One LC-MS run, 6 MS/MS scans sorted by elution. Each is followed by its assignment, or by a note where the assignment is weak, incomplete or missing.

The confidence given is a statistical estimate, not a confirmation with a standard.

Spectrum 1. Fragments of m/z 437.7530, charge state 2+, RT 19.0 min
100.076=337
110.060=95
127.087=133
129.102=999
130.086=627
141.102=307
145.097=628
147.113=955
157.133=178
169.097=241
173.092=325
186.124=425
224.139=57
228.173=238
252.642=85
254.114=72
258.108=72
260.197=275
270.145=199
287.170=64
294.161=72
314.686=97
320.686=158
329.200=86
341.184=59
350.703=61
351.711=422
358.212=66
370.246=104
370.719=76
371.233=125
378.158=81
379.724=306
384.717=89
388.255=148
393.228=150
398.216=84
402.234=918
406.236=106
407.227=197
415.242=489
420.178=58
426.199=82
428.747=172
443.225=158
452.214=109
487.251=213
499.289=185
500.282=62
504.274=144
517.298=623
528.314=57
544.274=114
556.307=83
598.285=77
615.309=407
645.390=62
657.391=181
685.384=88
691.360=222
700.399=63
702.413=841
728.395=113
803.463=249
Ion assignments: y1-H2O = 129.102, y1-NH3 = 130.086, a2 = 145.097, y1 = 147.113, b2 = 173.092, int(EQ) = 258.108, y2 = 260.197, int(TK(cam)) = 287.170, b3-NH3 = 341.184, y5^2+ = 351.711, b3 = 358.212, y3-H2O = 370.246, y3-NH3 = 371.233, y3 = 388.255, y6-H2O^2+ = 393.228, y6^2+ = 402.234, p-H2O^2+ = 428.747, int(K(cam)EQ) = 443.225, b4 = 487.251, y4-H2O = 499.289, y4 = 517.298, int(TK(cam)EQ) = 544.274, int(K(cam)EQL) = 556.307, b5-NH3 = 598.285, b5 = 615.309, y5-NH3 = 685.384, a6 = 700.399, y5 = 702.413, b6 = 728.395, y6 = 803.463
Leading candidate: ATK(cam)EQLK
Assignment confidence: favoured

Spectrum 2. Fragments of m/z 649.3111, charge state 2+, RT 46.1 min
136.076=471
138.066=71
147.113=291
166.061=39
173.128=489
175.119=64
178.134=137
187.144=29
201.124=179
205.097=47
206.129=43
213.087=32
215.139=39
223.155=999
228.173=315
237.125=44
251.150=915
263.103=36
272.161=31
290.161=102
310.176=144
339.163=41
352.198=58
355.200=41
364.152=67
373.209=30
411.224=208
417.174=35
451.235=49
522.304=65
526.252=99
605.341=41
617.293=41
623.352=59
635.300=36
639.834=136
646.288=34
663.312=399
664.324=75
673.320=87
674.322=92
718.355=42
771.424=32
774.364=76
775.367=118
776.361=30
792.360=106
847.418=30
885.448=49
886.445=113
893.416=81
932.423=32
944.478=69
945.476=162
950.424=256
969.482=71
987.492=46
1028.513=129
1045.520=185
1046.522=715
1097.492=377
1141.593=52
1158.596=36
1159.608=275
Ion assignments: a2 = 173.128, y1 = 175.119, b2 = 201.124, y3 = 451.235, b6-H2O = 617.293, b6 = 635.300, y5-NH3 = 646.288, y5 = 663.312, y6 = 792.360, y7 = 893.416, y8-H2O = 932.423, y8 = 950.424, y9 = 1097.492
Leading candidate: TVFGTEPDM(diox)IR
Assignment confidence: probable

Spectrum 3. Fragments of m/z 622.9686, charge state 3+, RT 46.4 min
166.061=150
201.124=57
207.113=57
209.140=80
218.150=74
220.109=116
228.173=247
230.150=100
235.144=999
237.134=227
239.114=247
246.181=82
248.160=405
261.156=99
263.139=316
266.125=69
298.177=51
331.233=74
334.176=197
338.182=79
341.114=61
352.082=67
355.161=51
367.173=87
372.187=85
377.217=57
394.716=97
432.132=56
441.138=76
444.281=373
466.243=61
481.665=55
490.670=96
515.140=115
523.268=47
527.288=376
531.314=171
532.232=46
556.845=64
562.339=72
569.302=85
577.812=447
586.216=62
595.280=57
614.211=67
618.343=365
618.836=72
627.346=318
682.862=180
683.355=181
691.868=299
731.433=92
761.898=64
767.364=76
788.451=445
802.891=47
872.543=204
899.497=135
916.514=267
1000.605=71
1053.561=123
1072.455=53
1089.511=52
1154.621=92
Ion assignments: int(VT) = 201.124, y2-H2O = 230.150, a2 = 235.144, int(TH) = 239.114, y2 = 248.160, b2 = 263.139, int(HQ) = 266.125, int(PVT) = 298.177, b3 = 334.176, int(VTH) = 338.182, int(AC(triox)E) = 352.082, int(THQ) = 367.173, y4 = 444.281, int(VTHQ) = 466.243, int(YAC(triox)E) = 515.140, y10^2+ = 527.288, y5 = 531.314, y11-NH3^2+ = 569.302, y11^2+ = 577.812, a5 = 586.216, b5 = 614.211, y6 = 618.343, y12-NH3^2+ = 618.836, y12^2+ = 627.346, y13-H2O^2+ = 682.862, y13-NH3^2+ = 683.355, y13^2+ = 691.868, y7 = 731.433, y14^2+ = 767.364, y8 = 788.451, y15^2+ = 802.891, y9 = 916.514, y10 = 1053.561, y11 = 1154.621
Leading candidate: VYAC(triox)EVTHQGLSSPVTK
Assignment confidence: probable

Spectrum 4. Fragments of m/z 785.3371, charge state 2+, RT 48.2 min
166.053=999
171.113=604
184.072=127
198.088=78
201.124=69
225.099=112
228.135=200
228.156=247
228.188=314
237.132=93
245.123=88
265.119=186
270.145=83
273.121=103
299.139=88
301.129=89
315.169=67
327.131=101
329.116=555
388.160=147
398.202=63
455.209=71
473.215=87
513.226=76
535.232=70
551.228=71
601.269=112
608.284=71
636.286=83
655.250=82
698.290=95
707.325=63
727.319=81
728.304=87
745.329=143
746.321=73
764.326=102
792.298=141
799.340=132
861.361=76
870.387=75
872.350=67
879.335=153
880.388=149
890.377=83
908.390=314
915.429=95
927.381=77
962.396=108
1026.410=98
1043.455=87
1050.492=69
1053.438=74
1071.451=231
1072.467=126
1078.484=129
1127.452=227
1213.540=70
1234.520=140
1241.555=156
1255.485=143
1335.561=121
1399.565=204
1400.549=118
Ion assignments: y1 = 166.053, b2 = 171.113, int(SH) = 225.099, b3 = 228.135, y2-CH4SO = 265.119, int(GSGA) = 273.121, int(YY-CO) = 299.139, int(HY) = 301.129, b4 = 315.169, int(YY) = 327.131, y2 = 329.116, int(SHY) = 388.160, int(TFSH) = 473.215, int(FSHY) = 535.232, int(SHYY) = 551.228, y4 = 655.250, y5-CH4SO = 728.304, y5 = 792.298, y6 = 879.335, b10 = 915.429, y7-CH4SO = 962.396, y7 = 1026.410, a11 = 1050.492, b11 = 1078.484, y8 = 1127.452, b12 = 1241.555, y10 = 1255.485, y12-CH4SO = 1335.561, y12 = 1399.565
Leading candidate: AVGSGATFSHYYYM(ox)
Assignment confidence: secure

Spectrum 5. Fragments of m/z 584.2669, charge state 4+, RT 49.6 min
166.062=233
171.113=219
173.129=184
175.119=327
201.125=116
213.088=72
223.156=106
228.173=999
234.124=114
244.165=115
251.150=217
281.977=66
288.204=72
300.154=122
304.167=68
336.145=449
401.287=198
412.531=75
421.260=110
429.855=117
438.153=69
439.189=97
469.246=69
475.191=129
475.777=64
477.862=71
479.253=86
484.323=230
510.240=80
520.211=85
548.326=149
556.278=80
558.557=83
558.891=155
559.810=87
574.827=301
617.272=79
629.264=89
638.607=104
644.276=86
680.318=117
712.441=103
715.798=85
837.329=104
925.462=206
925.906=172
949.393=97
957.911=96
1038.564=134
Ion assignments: b2 = 171.113, y1 = 175.119, y2 = 288.204, b6^2+ = 336.145, y3 = 401.287, b4 = 421.260, b12^3+ = 439.189, b8^2+ = 475.191, y4-CH4SO = 484.323, b14^3+ = 520.211, y4 = 548.326, b15^3+ = 558.557, b15^3+ isotope = 558.891, y16^3+ = 638.607, y6-CH4SO = 712.441, b15^2+ = 837.329
Leading candidate: AVIHPDYDAASHDQDIM(ox)LLR, carrying a calcium ion in place of two protons (+37.947 Da) at an undetermined site
Assignment confidence: probable

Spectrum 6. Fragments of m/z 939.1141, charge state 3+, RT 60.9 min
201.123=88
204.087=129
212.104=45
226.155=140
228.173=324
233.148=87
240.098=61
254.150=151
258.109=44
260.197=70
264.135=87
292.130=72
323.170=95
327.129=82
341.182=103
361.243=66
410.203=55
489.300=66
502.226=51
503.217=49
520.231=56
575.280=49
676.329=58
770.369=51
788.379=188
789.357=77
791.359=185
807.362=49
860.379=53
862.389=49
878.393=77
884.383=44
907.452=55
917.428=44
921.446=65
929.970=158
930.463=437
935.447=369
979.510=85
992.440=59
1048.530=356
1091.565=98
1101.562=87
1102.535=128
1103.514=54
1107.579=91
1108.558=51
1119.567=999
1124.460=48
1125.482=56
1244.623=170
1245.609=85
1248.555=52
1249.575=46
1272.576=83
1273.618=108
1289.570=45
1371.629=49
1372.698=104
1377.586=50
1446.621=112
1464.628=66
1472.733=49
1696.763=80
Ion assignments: y2 = 233.148, int(PGV) = 254.150, int(PGVS) = 341.182, int(PGVSSF) = 575.280, b7-H2O = 770.369, b7 = 788.379, a8 = 907.452, b8-H2O = 917.428, b8 = 935.447, b9 = 1048.530, a10 = 1091.565, b10-H2O = 1101.562, b10-NH3 = 1102.535, b10 = 1119.567, b13 = 1372.698, y16 = 1696.763
Leading candidate: KLSENTDFLAPGVSSFTDSNQQESIT
Assignment confidence: probable

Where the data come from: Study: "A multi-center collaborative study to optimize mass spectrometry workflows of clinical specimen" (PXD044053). The origin of the sample is Homo sapiens. Proteolytic enzyme: trypsin. The technique used to fragment the peptides was HCD.